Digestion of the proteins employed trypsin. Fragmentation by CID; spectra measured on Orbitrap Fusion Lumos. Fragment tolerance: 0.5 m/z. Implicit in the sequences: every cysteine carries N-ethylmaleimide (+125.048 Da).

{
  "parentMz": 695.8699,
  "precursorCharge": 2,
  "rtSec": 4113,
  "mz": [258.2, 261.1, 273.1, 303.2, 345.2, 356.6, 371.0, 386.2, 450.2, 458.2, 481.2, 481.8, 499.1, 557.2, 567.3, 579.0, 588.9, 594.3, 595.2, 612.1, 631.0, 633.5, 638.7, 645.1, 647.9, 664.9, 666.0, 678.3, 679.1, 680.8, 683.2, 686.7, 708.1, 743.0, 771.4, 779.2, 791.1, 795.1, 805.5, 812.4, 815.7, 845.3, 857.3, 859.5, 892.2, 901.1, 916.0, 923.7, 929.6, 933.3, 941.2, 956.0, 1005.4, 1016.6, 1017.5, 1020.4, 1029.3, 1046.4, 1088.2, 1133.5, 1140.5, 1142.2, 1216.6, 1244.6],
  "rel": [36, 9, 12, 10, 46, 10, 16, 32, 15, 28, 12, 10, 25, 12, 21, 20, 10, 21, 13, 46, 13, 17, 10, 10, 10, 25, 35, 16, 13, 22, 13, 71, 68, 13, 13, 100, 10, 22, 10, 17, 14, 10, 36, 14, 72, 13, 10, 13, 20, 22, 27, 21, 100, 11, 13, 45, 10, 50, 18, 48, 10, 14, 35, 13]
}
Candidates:
1. NTGILIAEEFQR [confident, 99%]
Mods: none | Formula: C61H99N17O20 | Theoretical neutral mass: 1389.7252 Da | Mass error: +0.0 ppm | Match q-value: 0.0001 | Order taken from the database: T2-G3, F10-R12
Ions assigned: 450.2 (y3); 579.0 (y4); 708.1 (y5); 779.2 (y6); 892.2 (y7); 1005.4 (y8); 638.7 (y11^2); 273.1 (b3); 499.1 (b5); 612.1 (b6); 683.2 (b7); 812.4 (b8); 941.2 (b9); 481.2 (b5-18); 594.3 (b6-18); 686.7 (precursor-18^2)